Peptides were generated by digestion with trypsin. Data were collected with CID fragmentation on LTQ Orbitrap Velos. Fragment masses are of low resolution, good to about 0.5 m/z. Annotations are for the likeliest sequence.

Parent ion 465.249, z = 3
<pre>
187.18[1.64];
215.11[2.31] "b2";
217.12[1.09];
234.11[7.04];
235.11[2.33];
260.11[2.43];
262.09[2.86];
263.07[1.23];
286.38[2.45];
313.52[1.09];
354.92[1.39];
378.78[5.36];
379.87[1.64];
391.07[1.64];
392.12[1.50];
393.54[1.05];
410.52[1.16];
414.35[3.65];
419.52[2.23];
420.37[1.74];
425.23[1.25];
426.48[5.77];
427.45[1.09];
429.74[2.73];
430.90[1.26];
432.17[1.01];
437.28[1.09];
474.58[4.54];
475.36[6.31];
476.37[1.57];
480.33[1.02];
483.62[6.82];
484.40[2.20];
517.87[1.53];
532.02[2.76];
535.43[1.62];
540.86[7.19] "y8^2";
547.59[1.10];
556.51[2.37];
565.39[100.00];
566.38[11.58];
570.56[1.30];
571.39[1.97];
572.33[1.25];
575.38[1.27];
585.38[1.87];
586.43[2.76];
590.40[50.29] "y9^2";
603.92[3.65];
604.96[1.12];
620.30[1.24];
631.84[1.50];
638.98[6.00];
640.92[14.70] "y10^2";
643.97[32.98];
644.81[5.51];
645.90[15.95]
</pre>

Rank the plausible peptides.
LTVEENYRLEK (confidence 98%)

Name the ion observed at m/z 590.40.
The peak at m/z 590.40 comes from y9^2, that is, the last 9 residues (VEENYRLEK), charge 2+.

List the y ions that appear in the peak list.
y8, y9 and y10.

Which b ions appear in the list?
b2.

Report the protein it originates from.
Melanoma inhibitory activity protein 2 (MIA2, Q96PC5), residues 1008 to 1018.